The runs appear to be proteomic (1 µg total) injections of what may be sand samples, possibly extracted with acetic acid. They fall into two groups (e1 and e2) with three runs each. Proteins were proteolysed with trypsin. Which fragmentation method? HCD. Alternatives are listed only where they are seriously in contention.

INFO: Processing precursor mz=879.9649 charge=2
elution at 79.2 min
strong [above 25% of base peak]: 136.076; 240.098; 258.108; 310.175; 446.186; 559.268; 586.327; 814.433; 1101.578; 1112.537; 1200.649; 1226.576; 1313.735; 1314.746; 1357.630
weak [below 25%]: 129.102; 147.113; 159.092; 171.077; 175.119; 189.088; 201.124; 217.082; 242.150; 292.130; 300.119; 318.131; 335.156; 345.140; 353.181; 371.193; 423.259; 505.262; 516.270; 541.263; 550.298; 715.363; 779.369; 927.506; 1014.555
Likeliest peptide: TSEQLVSSLVEYIYK
Estimated probability: 0.99
Calculated monoisotopic mass: 1757.9087 Da; Matched intensity: 81%; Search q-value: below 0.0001; Measured neutral mass: 1757.915 Da; Order not shown by the fragments: T1-S2
Annotation: y(1) 147.11; y(2) 310.18; y(3) 423.26; y(4) 586.33; y(5) 715.36; y(6) 814.43; y(7) 927.51; y(8) 1014.56; y(9) 1101.58; y(10) 1200.65; y(11) 1313.74; b(2) 189.09; b(3) 318.13; b(4) 446.19; b(5) 559.27; y(1)-H2O 129.10; b(2)-H2O 171.08; b(3)-H2O 300.12; b(5)-H2O 541.26; internal-SL 201.12; internal-SE 217.08; internal-EQ-H2O 240.10; internal-QL 242.15; internal-EQ 258.11; internal-SEQ 345.14; internal-EQL-H2O 353.18; internal-EQL 371.19; internal-LVEY 505.26; immonium Y 136.08; y(11) 13C 1314.75
Likely co-fragmented peptide: AMSIMNSFVNDVFER [z=2] - y(1) 175.12; y(4) 550.30; y(6) 779.37; y(9) 1112.54; y(10) 1226.58